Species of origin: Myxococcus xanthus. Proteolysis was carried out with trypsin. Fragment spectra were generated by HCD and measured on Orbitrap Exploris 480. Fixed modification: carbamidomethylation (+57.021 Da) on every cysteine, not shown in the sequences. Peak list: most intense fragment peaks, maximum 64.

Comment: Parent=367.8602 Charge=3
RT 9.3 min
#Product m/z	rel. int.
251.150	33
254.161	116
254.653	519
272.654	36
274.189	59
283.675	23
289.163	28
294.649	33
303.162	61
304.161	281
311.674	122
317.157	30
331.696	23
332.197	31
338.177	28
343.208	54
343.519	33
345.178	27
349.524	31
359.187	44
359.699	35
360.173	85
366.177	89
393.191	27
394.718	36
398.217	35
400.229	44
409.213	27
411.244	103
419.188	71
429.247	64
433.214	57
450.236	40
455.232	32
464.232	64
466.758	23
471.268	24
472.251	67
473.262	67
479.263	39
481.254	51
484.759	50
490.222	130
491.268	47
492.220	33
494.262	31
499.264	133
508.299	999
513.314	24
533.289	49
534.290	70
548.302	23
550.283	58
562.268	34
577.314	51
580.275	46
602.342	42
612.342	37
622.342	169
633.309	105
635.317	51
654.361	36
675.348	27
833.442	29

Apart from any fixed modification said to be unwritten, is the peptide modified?
No reportable modification.

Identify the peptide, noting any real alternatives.
SRPGTLADER - confident

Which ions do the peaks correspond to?
y2: 304.161
b5: 499.264
y4: 490.222
y3: 419.188
b9 2+: 464.232
b5-H2O: 481.254
b6: 612.342
b4: 398.217
b9-H2O 2+: 455.232
a5: 471.268